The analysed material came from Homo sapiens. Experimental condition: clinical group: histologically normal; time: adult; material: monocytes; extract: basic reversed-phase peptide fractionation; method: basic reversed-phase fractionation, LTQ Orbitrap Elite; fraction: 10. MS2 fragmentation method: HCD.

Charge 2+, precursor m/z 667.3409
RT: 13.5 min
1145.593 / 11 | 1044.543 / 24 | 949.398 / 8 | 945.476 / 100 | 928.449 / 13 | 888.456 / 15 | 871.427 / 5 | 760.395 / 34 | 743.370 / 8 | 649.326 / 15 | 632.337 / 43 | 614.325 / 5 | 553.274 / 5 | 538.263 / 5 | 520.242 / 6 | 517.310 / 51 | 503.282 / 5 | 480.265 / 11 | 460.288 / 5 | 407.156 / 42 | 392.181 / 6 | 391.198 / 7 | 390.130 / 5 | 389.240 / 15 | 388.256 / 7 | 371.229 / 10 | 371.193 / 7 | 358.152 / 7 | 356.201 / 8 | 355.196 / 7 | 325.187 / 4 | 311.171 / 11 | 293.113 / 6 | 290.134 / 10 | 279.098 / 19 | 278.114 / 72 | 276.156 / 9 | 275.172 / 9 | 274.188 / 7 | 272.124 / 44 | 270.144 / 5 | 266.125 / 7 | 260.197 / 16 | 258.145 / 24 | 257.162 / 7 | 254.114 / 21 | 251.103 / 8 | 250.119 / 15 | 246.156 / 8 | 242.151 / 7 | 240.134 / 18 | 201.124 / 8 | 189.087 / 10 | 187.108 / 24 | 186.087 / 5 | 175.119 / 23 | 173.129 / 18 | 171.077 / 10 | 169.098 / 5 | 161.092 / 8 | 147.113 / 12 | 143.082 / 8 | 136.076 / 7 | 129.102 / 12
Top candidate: TSTVGQQN(+0.98)GSVVR
Probability correct: 0.99
Other candidates: none
Modifications: deamidation on N8; Elemental formula: C53H92N18O22; Monoisotopic mass: 1332.6634 Da; Precursor mass error: +2.9 ppm; Protein: Host cell factor 1 (HCFC1, P51610); Organism: Homo sapiens; Order not shown by the fragments: T1-S2, S10-V11
Peaks accounted for: 945.476: y9, 517.310: y5, 272.124: b3-H2O, 632.337: y6, 760.395: y7, 187.108: int(SV), 1044.543: y10, 258.145: int(TVG), 175.119: y1, 173.129: int(TV-CO), 240.134: int(TVG-H2O), 888.456: y8, 928.449: y9-NH3, 1145.593: y11, 290.134: b3, 171.077: b2-H2O, 189.087: b2, 743.370: y7-NH3, 201.124: int(TV), 161.092: a2, 274.188: y2, 257.162: y2-NH3, 371.193: b4-H2O, 871.427: y8-NH3, 186.087: int(GQ), 169.098: int(SV-H2O), 614.325: y6-H2O, 460.288: y4